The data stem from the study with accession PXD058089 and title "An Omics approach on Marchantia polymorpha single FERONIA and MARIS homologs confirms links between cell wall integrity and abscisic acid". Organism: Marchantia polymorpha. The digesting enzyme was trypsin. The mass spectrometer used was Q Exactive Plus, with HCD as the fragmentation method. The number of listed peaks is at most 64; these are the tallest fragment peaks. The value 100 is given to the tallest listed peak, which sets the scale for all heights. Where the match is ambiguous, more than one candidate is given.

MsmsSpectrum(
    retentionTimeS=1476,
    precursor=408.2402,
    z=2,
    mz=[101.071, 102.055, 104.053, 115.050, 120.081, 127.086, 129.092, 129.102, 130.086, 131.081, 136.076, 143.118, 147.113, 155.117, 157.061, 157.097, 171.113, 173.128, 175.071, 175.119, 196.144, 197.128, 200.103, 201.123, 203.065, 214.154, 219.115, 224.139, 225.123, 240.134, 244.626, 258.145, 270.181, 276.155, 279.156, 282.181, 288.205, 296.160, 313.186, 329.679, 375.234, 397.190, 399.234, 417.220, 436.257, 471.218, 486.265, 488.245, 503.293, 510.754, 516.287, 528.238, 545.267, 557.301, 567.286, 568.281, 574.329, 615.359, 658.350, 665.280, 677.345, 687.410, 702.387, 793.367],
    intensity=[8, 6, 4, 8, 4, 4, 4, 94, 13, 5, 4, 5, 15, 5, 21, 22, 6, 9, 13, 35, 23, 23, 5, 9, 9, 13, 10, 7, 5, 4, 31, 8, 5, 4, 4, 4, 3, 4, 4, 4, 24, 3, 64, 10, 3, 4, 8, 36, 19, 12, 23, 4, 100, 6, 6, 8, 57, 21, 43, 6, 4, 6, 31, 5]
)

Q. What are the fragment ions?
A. 175.119 = y1 +R, 288.205 = y2 +L, 375.234 = y3 +S, 503.293 = y4 +Q, 574.329 = y5 +A, 687.410 = y6 +L, 313.186 = b3 +QLA, 486.265 = y4-NH3, 557.301 = y5-NH3, 279.156 = y5-NH3²⁺, 224.139 = b2-H2O, 225.123 = b2-NH3, 296.160 = b3-NH3, 101.071 = a1, 214.154 = a2, 399.234 = prec-H2O²⁺

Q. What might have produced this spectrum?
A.
  QLAQSLR (prob. 99%)
Likely interfering peptide: GVIGPTDR, 2+, precursor 407.72. Ions: 157.097 = b2, 270.181 = b3, 488.245 = y4, 545.267 = y5, 658.350 = y6